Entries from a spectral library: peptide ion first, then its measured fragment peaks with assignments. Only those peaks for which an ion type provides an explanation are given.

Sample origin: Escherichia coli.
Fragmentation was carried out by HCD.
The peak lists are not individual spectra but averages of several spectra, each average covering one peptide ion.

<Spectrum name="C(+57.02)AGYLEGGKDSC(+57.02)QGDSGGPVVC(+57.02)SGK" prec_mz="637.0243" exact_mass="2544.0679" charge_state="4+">
<m_z>373.697 550.266 746.387 451.197 289.096 860.430 452.156 649.336 565.244 204.080 232.075 947.461 803.409 424.165 169.134 291.167 537.246 694.286 402.209 1062.487 204.134 197.128 1119.512 474.236 254.151 243.133 891.341 221.092 791.304 751.304 193.097</m_z>
<RelativeIntensity>100 100 89 71 52 51 47 41 39 38 37 36 35 34 27 25 22 19 17 13 11 11 11 8 8 8 7 7 6 6 6</RelativeIntensity>
<ann>"y7^2" "y5" "y7" "y4" "b3" "y9" "b4" "y6" "b5" "a2" "b2" "y10" "y8" "a4" "int. PV-28" "y3" "a5" "b6" "y8^2" "y11" "y2" "int. PV" "y12" "y10^2" "int. GPV" "int. LE" "b18-18^2" "int. GY" "b15-17^2" "b7" "int. GY-28"</ann>
</Spectrum>
Confidence in the match: high, 99%

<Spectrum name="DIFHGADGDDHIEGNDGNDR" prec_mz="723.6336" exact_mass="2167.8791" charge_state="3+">
<m_z>110.072 876.344 828.828 590.736 747.302 829.320 598.573 461.211 201.124 989.426 1043.410 175.119 647.597 621.260 897.355 229.119 120.081 513.244 285.134 717.959 707.288 563.747 928.381 712.300 253.094 858.333 711.795 485.253 820.322</m_z>
<RelativeIntensity>100 77 65 43 43 43 37 35 34 31 31 29 25 24 23 22 22 18 17 15 14 13 13 11 11 10 10 10 9</RelativeIntensity>
<ann>"immonium H" "y8" "y16^2" "b11^2" "y7" "y16^2 iso1" "y17^3" "y4" "a2" "y9" "b10" "y1" "y18^3" "y11^2" "y17^2" "b2" "immonium F" "b4" "int. FH" "p-17^3" "y13^2" "y10^2" "b9" "b13^2 iso1" "int. DH" "y8-18" "b13^2" "a4" "y16-17^2"</ann>
</Spectrum>
Confidence in the match: high, 99%

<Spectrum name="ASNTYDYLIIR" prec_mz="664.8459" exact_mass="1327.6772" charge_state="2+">
<m_z>955.522 792.464 136.076 175.119 677.435 656.331 1056.562 288.202 401.288 159.076 514.371 1170.624</m_z>
<RelativeIntensity>100 93 66 66 57 54 45 34 28 27 25 21</RelativeIntensity>
<ann>"y7" "y6" "immonium Y" "y1" "y5" "p-17^2" "y8" "y2" "y3" "b2" "y4" "y9"</ann>
</Spectrum>
Confidence in the match: high, 99%